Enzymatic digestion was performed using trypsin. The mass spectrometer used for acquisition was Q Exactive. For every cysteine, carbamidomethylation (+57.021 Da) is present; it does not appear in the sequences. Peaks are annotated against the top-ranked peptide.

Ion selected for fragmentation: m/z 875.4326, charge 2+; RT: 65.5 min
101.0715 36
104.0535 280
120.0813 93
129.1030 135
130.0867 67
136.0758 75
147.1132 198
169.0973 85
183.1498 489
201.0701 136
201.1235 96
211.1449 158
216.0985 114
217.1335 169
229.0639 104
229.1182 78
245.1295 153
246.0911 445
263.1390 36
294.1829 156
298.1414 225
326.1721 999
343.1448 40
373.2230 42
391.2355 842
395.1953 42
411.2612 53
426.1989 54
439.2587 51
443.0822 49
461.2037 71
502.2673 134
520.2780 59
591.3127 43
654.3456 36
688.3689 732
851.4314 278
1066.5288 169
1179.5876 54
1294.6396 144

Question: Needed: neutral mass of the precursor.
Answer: In daltons, 1748.851, from (m/z − 1.00728) × 2.

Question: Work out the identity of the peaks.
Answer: [(147.11, "y1 +K"), (294.18, "y2 +F"), (391.24, "y3 +P"), (520.28, "y4 +E"), (591.31, "y5 +A"), (688.37, "y6 +P"), (851.43, "y7 +Y"), (1066.53, "y9 +SQ"), (1294.64, "y11 +DL"), (246.09, "b2 +MN"), (343.14, "b3 +P"), (129.10, "y1-H2O"), (130.09, "y1-NH3"), (373.22, "y3-H2O"), (502.27, "y4-H2O"), (229.06, "b2-NH3"), (169.10, "int PA"), (183.15, "int PL-CO"), (201.12, "int LS"), (211.14, "int PL"), (216.10, "int SQ"), (217.13, "int PF-CO"), (229.12, "int LD"), (245.13, "int PF"), (298.14, "int PAE"), (326.17, "int PLD"), (395.20, "int PAEP"), (439.26, "int PLDL"), (461.20, "int YPAE"), (654.35, "int PLDLSQ"), (101.07, "immonium Q"), (104.05, "immonium M"), (120.08, "immonium F"), (136.08, "immonium Y")]

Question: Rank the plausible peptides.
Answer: MNPLDLSQYPAEPFK [0.99]

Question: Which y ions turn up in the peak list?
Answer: y1, y2, y3, y4, y5, y6, y7, y9 and y11.